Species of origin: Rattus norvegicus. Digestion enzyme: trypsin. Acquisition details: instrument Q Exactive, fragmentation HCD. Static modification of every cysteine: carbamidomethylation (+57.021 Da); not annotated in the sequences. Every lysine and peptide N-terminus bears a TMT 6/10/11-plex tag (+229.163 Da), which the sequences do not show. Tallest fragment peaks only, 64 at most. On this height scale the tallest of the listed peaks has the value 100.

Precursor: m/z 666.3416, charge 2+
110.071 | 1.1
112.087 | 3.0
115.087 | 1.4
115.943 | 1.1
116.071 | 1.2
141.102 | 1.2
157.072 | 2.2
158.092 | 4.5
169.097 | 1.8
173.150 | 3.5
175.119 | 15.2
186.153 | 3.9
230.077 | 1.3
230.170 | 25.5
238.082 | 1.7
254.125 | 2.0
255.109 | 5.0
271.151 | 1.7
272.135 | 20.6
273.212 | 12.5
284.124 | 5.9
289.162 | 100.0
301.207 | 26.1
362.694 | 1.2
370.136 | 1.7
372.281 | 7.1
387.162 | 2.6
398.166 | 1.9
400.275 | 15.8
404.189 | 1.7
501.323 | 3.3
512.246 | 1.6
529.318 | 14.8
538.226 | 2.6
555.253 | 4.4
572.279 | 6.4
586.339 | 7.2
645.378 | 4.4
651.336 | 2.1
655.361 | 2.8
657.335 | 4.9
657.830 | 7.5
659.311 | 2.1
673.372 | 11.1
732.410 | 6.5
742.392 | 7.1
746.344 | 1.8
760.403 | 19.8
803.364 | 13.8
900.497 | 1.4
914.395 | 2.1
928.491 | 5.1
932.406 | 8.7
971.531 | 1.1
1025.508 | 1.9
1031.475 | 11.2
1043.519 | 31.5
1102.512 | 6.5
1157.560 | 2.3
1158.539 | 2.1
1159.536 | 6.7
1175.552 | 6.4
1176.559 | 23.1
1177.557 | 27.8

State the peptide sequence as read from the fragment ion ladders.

Precursor record: m/z 666.3416 | charge 2+ | neutral mass 1330.669 Da.

From a start of water plus a proton (19.018), the y ions read from the C-terminal end:
y1 175.119: +156.101 = R
y2 289.162: +114.043 = N
y3 404.189: +115.027 = D
y5 572.279: +168.090 = possibly A + P (order not shown)
y6 659.311: +87.032 = S
y7 746.344: +87.033 = S
y8 803.364: +57.020 = G
y9 932.406: +129.042 = E
y10 1031.475: +99.069 = V
Remainder from the last y ion to MH+: 300.20 = A with the terminal +229.16

b series, read from the N-terminus, beginning at a proton (1.007):
b1 301.207: +300.200 = A with the terminal +229.16
b2 400.275: +99.068 = V
b3 529.318: +129.043 = E
b4 586.339: +57.021 = G
b5 673.372: +87.033 = S
b6 760.403: +87.031 = S
b8 928.491: +168.088 = possibly A + P (order not shown)
b9 1043.519: +115.028 = D
b10 1157.560: +114.041 = N
Step from the last b ion to MH+ less water: 156.11 = R

Putting the steps together: AVEGSS<168.088>DNR. This is not a full sequence.

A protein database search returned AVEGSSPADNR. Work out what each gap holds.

- PA: calculated 168.090, observed 168.088
The whole peptide comes to 1330.668 Da, against 1330.669 measured.

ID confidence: 0.99
Fragment ions:
- y_1, 175.119
- y_2, 289.162
- y_3, 404.189
- y_5, 572.279
- y_6, 659.311
- y_7, 746.344
- y_8, 803.364
- y_9, 932.406
- y_10, 1031.475
- b_1, 301.207
- b_2, 400.275
- b_3, 529.318
- b_4, 586.339
- b_5, 673.372
- b_6, 760.403
- b_8, 928.491
- b_9, 1043.519
- b_10, 1157.560
- y_1-NH3, 158.092
- y_2-H2O, 271.151
- y_2-NH3, 272.135
- y_3-NH3, 387.162
- y_5-NH3, 555.253
- y_9-H2O, 914.395
- b_5-H2O, 655.361
- b_6-H2O, 742.392
- b_9-H2O, 1025.508
- a_1, 273.212
- a_2, 372.281
- a_3, 501.323
- a_5, 645.378
- a_6, 732.410
- a_8, 900.497
- prec-H2O^2+, 657.335
- prec-NH3^2+, 657.830
- internal PA-CO, 141.102
- internal PA, 169.097
- internal DN, 230.077
- internal PAD, 284.124
- internal PADN, 398.166
- R-NH3 immonium, 112.087
- tag ion, 230.170